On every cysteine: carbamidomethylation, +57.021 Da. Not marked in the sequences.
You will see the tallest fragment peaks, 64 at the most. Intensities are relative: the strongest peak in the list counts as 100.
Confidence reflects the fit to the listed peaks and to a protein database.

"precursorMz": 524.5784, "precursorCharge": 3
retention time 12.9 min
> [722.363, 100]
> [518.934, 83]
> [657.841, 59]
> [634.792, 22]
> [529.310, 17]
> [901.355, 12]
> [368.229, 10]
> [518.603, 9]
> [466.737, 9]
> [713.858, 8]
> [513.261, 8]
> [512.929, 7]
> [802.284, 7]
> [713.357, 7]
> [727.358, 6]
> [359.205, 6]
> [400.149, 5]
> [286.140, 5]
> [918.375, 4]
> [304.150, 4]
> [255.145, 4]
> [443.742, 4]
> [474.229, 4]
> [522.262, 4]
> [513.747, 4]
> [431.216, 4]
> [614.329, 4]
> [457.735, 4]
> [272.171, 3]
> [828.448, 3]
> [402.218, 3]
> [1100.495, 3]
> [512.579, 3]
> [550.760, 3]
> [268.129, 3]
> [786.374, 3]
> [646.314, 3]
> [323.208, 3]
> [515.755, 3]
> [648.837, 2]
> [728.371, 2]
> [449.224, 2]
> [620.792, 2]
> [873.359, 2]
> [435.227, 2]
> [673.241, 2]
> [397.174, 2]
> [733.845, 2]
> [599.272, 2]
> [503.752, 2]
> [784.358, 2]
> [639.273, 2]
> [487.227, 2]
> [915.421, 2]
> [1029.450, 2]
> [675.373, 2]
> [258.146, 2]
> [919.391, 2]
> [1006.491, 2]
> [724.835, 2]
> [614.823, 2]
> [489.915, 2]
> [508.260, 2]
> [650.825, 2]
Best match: MMHGTDEVKPAAPTS
Posterior probability: 0.90
Modified residues: none | Mass error: +0.9 ppm | Matched intensity: 14% | Cleavages seen: 8 of 14 | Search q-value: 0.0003 | Measured neutral mass: 1570.713 Da
Peak identities: 634.79 is b12++ | 901.36 is b8+ | 802.28 is b7+ | 400.15 is b3+ | 286.14 is y3-H2O+ | 304.15 is y3+ | 646.31 is y13-H2O++ | 873.36 is a8+ | 673.24 is b6+ | 733.85 is b14++ | 599.27 is b11++ | 1029.45 is b9+ | 724.84 is b14-H2O++

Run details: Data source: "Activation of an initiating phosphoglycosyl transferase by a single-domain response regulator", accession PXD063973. This sample is of Myxococcus xanthus DK 1622 origin. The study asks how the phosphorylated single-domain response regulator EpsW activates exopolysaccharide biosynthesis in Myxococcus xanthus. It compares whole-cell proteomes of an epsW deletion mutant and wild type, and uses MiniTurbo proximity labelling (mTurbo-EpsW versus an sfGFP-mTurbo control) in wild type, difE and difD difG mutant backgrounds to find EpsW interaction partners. Recorded for this sample: strain: DK1622 background; material: cells. The protease here was trypsin. Instrument: Orbitrap Exploris 480 (fragmentation by HCD).